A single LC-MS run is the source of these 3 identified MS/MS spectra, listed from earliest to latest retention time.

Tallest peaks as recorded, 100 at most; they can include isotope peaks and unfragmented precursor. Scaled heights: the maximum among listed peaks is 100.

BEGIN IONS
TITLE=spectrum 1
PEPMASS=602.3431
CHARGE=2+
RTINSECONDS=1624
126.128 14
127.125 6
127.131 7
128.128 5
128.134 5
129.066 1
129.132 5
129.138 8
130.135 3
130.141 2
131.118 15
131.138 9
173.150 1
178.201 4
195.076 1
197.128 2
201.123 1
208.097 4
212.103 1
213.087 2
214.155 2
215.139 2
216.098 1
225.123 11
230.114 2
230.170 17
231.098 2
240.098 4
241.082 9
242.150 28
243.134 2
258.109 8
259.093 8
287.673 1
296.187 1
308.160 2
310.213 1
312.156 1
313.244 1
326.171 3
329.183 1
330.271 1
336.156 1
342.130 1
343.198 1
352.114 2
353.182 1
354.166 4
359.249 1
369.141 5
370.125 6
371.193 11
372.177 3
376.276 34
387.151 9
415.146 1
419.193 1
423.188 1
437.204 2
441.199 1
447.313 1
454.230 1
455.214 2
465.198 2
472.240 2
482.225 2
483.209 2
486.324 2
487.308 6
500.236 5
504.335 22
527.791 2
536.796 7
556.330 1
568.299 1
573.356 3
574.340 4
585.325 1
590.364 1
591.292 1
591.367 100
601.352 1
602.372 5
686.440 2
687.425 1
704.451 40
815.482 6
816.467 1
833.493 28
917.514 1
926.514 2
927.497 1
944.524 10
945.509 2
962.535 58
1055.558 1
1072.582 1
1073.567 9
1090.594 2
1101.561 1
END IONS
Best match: QIEEQTVK(tmt), probability 85%; alternatively IQEEQTVK(tmt), probability 10%
Matched peaks for the first candidate: 376.276 y(1)+, 704.451 y(4)+, 833.493 y(5)+, 962.535 y(6)+, 242.150 b(2)+, 371.193 b(3)+, 500.236 b(4)+, 359.249 y(1)-NH3+, 686.440 y(4)-H2O+, 687.425 y(4)-NH3+, 815.482 y(5)-H2O+, 816.467 y(5)-NH3+, 944.524 y(6)-H2O+, 945.509 y(6)-NH3+, 225.123 b(2)-NH3+, 353.182 b(3)-H2O+, 354.166 b(3)-NH3+, 482.225 b(4)-H2O+, 483.209 b(4)-NH3+, 214.155 a(2)+, 343.198 a(3)+, 472.240 a(4)+, 201.123 TV internal, 212.103 QT-H2O internal, 215.139 IE-CO internal, 230.114 QT internal, 231.098 EE-CO internal, 240.098 EQ-H2O internal, 241.082 EE-H2O internal, 243.134 IE internal, 258.109 EQ internal, 259.093 EE internal, 329.183 QTV internal, 369.141 EEQ-H2O internal, 372.177 IEE internal, 387.151 EEQ internal, 230.170 tag ion, 126.128 tag reporter, 127.125 tag reporter, 127.131 tag reporter, 128.128 tag reporter, 128.134 tag reporter, 129.132 tag reporter, 129.138 tag reporter, 130.135 tag reporter, 130.141 tag reporter, 131.138 tag reporter

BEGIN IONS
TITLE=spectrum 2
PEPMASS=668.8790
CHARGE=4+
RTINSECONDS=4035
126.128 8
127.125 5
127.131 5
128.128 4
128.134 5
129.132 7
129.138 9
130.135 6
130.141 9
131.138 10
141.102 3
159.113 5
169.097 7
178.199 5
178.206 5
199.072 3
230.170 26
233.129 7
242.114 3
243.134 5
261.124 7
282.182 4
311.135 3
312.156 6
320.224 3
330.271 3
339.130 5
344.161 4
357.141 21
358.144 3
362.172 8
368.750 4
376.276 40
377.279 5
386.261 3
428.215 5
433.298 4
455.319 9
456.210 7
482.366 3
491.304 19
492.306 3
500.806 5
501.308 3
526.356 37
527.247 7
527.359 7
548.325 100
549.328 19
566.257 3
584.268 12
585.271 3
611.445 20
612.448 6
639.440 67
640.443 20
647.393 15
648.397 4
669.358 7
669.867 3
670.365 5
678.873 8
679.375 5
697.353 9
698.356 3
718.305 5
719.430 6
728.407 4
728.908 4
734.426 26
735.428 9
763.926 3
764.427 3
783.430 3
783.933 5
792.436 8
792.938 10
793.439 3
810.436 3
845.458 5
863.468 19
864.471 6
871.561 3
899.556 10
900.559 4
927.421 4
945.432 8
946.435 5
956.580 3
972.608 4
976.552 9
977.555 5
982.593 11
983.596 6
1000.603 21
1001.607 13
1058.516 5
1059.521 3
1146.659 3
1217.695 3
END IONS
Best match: K(tmt)PALPYTPGSDVAGIIESVGDK(tmt), probability 98%
Matched peaks: 376.276 y(1)+, 491.304 y(2)+, 548.325 y(3)+, 647.393 y(4)+, 734.426 y(5)+, 863.468 y(6)+, 976.552 y(7)+, 1146.659 y(9)+, 1217.695 y(10)+, 455.319 b(2)+, 526.356 b(3)+, 639.440 b(4)+, 320.224 b(4)++, 368.750 b(5)++, 899.556 b(6)+, 1000.603 b(7)+, 500.806 b(7)++, 678.873 b(11)++, 728.407 b(12)++, 763.926 b(13)++, 792.436 b(14)++, 845.458 y(6)-H2O+, 982.593 b(7)-H2O+, 783.430 b(14)-H2O++, 330.271 a(1)+, 611.445 a(4)+, 871.561 a(6)+, 972.608 a(7)+, 141.102 PA-CO internal, 169.097 PA internal, 233.129 PY-CO internal, 242.114 PGS internal, 243.134 IE internal, 261.124 PY internal, 282.182 PAL internal, 344.161 PYT-H2O internal, 357.141 PGSD internal, 362.172 PYT internal, 456.210 PGSDV internal, 527.247 PGSDVA internal, 230.170 tag ion, 126.128 tag reporter, 127.125 tag reporter, 127.131 tag reporter, 128.128 tag reporter, 128.134 tag reporter, 129.132 tag reporter, 129.138 tag reporter, 130.135 tag reporter, 130.141 tag reporter, 131.138 tag reporter, 358.144 PGSD internal isotope, 377.279 y(1)+ isotope, 492.306 y(2)+ isotope, 501.308 b(7)++ isotope, 527.359 b(3)+ isotope, 549.328 y(3)+ isotope, 612.448 a(4)+ isotope, 640.443 b(4)+ isotope, 648.397 y(4)+ isotope, 679.375 b(11)++ isotope, 728.908 b(12)++ isotope, 735.428 y(5)+ isotope, 764.427 b(13)++ isotope, 783.933 b(14)-H2O++ isotope, 792.938 b(14)++ isotope, 793.439 b(14)++ 2nd isotope, 864.471 y(6)+ isotope, 900.559 b(6)+ isotope, 977.555 y(7)+ isotope, 983.596 b(7)-H2O+ isotope, 1001.607 b(7)+ isotope

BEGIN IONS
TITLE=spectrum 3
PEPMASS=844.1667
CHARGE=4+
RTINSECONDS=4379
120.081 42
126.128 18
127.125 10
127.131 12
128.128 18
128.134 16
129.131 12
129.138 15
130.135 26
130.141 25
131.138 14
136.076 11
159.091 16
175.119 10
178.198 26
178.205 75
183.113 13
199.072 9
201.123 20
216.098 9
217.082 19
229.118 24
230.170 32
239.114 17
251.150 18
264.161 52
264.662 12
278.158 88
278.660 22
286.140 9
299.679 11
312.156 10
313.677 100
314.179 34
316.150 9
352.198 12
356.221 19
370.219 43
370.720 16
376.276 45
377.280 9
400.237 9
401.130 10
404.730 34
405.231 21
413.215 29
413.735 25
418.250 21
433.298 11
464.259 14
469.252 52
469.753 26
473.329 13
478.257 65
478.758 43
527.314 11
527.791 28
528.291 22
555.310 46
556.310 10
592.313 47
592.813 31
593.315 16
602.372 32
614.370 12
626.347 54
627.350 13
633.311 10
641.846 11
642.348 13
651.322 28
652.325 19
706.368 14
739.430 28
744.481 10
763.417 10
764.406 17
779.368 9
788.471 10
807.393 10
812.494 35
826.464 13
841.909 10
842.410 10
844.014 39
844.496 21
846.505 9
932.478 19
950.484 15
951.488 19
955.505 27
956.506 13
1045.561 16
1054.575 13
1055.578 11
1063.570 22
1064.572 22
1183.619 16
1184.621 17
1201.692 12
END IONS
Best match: (tmt)-STHALSEVEVESDSFM(ox)NTVLWLHTHLGS picked at isotope +2, probability 99%
Matched peaks: 413.215 y(4)+, 651.322 y(6)+, 764.406 y(7)+, 950.484 y(8)+, 1063.570 y(9)+, 418.250 b(2)+, 555.310 b(3)+, 278.158 b(3)++, 626.347 b(4)+, 313.677 b(4)++, 739.430 b(5)+, 370.219 b(5)++, 826.464 b(6)+, 413.735 b(6)++, 955.505 b(7)+, 478.257 b(7)++, 1054.575 b(8)+, 527.791 b(8)++, 1183.619 b(9)+, 592.313 b(9)++, 641.846 b(10)++, 706.368 b(11)++, 807.393 b(13)++, 633.311 y(6)-H2O+, 932.478 y(8)-H2O+, 1045.561 y(9)-H2O+, 400.237 b(2)-H2O+, 404.730 b(6)-H2O++, 469.252 b(7)-H2O++, 841.909 b(14)-H2O++, 527.314 a(3)+, 183.113 LS-H2O internal, 199.072 SE-H2O internal, 201.123 LS internal, 216.098 NT internal, 217.082 SE internal, 229.118 EV internal, 239.114 TH internal, 251.150 LH internal, 316.150 SEV internal, 352.198 LHT internal, 120.081 immonium F, 159.091 immonium W, 230.170 tag ion, 126.128 tag reporter, 127.125 tag reporter, 127.131 tag reporter, 128.128 tag reporter, 128.134 tag reporter, 129.131 tag reporter, 129.138 tag reporter, 130.135 tag reporter, 130.141 tag reporter, 131.138 tag reporter, 278.660 b(3)++ isotope, 314.179 b(4)++ isotope, 370.720 b(5)++ isotope, 405.231 b(6)-H2O++ isotope, 469.753 b(7)-H2O++ isotope, 478.758 b(7)++ isotope, 528.291 b(8)++ isotope, 556.310 b(3)+ isotope, 592.813 b(9)++ isotope, 593.315 b(9)++ 2nd isotope, 627.350 b(4)+ isotope, 642.348 b(10)++ isotope, 652.325 y(6)+ isotope, 842.410 b(14)-H2O++ isotope, 951.488 y(8)+ isotope, 956.506 b(7)+ isotope, 1055.578 b(8)+ isotope, 1064.572 y(9)+ isotope, 1184.621 b(9)+ isotope

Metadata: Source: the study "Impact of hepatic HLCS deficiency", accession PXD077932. The sample originates from Mus musculus. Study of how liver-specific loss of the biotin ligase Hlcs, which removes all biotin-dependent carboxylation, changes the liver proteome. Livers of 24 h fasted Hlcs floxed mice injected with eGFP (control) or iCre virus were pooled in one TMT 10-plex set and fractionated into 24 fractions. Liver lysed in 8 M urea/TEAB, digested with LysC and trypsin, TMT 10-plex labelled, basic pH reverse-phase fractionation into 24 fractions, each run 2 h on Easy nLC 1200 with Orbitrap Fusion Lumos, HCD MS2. Experimental condition: run type: fraction series; material: liver; genotype: Hlcs floxed; time: 24 h fasted; tmt mix: eGFP-injected control and iCre-injected Hlcs liver knockout; fraction: 5. Protease: trypsin. Spectra were recorded on Orbitrap Fusion Lumos using HCD fragmentation.